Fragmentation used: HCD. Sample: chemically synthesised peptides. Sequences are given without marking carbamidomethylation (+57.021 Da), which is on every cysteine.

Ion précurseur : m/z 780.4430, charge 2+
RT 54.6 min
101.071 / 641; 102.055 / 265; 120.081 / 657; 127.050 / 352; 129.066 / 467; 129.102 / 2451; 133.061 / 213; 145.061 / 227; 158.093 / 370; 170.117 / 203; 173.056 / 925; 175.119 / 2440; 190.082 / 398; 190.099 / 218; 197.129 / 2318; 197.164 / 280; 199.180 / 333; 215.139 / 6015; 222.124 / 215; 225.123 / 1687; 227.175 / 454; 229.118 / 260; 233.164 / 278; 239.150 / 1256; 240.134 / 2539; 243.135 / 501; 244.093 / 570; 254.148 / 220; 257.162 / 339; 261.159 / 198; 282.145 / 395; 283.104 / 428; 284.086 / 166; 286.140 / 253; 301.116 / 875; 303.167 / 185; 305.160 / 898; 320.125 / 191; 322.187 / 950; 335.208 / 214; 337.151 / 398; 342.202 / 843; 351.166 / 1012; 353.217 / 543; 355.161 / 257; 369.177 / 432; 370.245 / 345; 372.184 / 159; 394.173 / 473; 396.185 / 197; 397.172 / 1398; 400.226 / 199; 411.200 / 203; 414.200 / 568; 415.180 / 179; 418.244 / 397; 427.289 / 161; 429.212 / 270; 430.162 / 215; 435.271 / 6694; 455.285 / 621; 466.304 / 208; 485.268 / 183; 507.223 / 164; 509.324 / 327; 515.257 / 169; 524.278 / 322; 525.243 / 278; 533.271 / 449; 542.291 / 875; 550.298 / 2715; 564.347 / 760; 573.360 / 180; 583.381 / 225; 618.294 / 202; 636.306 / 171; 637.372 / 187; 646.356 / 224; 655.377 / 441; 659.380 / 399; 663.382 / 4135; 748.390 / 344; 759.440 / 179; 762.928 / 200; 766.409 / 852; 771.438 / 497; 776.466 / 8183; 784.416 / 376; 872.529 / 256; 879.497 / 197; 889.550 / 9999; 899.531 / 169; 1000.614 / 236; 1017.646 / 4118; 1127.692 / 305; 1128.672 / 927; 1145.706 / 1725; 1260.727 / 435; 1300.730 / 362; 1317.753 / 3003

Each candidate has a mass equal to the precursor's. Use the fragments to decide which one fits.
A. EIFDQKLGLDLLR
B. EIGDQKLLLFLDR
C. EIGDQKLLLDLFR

C, i.e. EIGDQKLLLDLFR. Matching b and y ions: 4 for A, 15 for B and 17 for C.

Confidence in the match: very strong, 99%
Ion assignments: 175.119 is y1, 322.187 is y2, 435.271 is y3, 550.298 is y4, 663.382 is y5, 776.466 is y6, 889.550 is y7, 1017.646 is y8, 509.324 is y8²⁺, 1145.706 is y9, 573.360 is y9²⁺, 1260.727 is y10, 1317.753 is y11, 659.380 is y11²⁺, 243.135 is b2, 415.180 is b4, 784.416 is b7, 158.093 is y1-NH3, 305.160 is y2-NH3, 418.244 is y3-NH3, 533.271 is y4-NH3, 646.356 is y5-NH3, 759.440 is y6-NH3, 872.529 is y7-NH3, 1000.614 is y8-NH3, 1127.692 is y9-H2O, 1128.672 is y9-NH3, 564.347 is y9-H2O²⁺, 1300.730 is y11-NH3, 225.123 is b2-H2O, 282.145 is b3-H2O, 397.172 is b4-H2O, 766.409 is b7-H2O, 879.497 is b8-H2O, 102.055 is a1, 215.139 is a2, 771.438 is prec-H2O²⁺, 145.061 is GD-CO internal, 173.056 is GD internal, 199.180 is LL-CO internal, 227.175 is LL internal, 229.118 is LD internal, 233.164 is LF-CO internal, 244.093 is DQ internal, 257.162 is QK internal, 261.159 is LF internal, 286.140 is IGD internal, 301.116 is GDQ internal, 342.202 is LLD internal, 370.245 is QKL internal, 414.200 is IGDQ internal, 429.212 is GDQK internal, 455.285 is LLLD internal, 485.268 is DQKL internal, 101.071 is imm Q, 120.081 is imm F